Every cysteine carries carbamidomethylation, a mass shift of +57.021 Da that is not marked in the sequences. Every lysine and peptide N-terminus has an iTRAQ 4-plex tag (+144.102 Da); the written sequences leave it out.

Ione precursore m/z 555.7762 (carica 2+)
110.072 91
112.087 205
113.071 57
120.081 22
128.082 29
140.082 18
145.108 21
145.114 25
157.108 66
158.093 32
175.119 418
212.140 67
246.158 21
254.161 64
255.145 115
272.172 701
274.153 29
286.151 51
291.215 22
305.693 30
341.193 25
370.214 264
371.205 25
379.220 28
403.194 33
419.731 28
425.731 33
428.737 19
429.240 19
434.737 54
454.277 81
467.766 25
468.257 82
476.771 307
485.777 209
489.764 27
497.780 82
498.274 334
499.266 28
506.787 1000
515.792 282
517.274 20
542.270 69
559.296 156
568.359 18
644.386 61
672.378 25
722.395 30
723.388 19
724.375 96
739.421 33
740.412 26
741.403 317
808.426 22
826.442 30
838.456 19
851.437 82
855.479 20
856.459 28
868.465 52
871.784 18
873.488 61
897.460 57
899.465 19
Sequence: EERLS(+79.97)PR (almost certain)
Chemical formula: C40[13C]3H76N14[15N]O17P
Monoisotopic mass: 1109.5352 Da
Intensity explained: 61%
Bonds covered: 6 of 6
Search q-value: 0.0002
Taxon: Mus musculus
Peak identities: 506.79 parent-98(2+) | 272.17 y2 | 175.12 y1 | 741.40 b5-98 | 370.21 y6-98(2+) | 112.09 R-17 immonium | 559.30 b3 | 255.15 y2-17 | 454.28 y4-98 | 542.27 b3-17 | 157.11 y1-18 | 254.16 y2-18 | 644.39 a4 | 286.15 ER internal | 403.19 b2 | 739.42 y6-98 | 158.09 y1-17 | 305.69 y5-98(2+) | 274.15 b1 | 419.73 b6-98(2+) | 371.21 b5-98(2+) | 341.19 y3-98 | 672.38 b4 | 145.11 whole tag | 246.16 a1 | 838.46 b6-98

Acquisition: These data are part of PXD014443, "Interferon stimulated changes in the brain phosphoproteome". Sample species: Mus musculus. The sample: material: primary astrocytes; extract: singly phosphorylated peptides; fraction: 2. Proteolytic enzyme: trypsin. Run on Q Exactive.